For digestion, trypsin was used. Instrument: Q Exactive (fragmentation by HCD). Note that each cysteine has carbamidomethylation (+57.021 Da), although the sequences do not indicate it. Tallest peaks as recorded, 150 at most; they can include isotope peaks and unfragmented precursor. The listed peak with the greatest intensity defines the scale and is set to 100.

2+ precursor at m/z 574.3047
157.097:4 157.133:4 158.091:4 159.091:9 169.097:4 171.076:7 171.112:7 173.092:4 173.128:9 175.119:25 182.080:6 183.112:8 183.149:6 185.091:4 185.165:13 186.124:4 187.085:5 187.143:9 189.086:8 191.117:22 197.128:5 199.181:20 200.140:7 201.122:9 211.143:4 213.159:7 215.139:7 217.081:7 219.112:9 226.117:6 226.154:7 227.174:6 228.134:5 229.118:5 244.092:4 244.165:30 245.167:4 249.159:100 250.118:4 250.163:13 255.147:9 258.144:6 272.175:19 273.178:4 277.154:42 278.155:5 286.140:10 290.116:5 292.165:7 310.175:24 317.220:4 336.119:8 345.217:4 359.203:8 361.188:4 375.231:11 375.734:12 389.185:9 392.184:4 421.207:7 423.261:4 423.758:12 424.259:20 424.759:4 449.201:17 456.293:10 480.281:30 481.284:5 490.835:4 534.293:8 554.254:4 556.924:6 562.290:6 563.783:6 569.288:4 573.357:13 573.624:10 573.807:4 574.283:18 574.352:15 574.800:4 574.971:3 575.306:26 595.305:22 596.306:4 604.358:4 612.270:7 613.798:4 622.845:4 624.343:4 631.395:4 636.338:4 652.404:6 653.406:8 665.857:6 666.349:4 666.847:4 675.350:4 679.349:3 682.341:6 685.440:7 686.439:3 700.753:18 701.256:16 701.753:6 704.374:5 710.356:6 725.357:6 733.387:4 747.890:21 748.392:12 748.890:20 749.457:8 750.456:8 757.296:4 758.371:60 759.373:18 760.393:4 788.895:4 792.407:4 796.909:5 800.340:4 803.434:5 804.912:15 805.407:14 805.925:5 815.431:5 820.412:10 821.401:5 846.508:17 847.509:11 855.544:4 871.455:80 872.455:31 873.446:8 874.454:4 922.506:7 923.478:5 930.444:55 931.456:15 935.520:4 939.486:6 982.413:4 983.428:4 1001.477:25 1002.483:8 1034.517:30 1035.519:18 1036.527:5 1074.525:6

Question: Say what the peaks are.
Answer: y2 +YK = 310.175; y3 +L = 423.261; y4 +G = 480.281; y5 +D = 595.305; y6 +Y = 758.371; y7 +I = 871.455; y8 +Y = 1034.517; b2 +IY = 277.154; y2-18 = 292.165; a2 = 249.159; int DGL = 286.140; int YDG = 336.119; int IYD = 392.184; int IYDG = 449.201; a2+i = 250.163; b2+i = 278.155; y4+i = 481.284; y5+i = 596.306; y6+i = 759.373; y7+i = 872.455; y8+i = 1035.519; y8+2i = 1036.527

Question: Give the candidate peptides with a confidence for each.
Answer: IYIYDGLYK [high, 99%]

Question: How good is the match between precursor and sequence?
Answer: The error is -1.1 ppm, given a calculated m/z of 574.3053.

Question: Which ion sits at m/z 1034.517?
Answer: The ion observed at m/z 1034.517 is y8. It represents the last 8 residues (YIYDGLYK), charge 1+.

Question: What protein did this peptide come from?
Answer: Histone-lysine N-methyltransferase, H3 lysine-9 specific SUVH1 (SUVH1, Q93YF5, Nicotiana tabacum), residues 382 to 390 (shared; other genes: 2).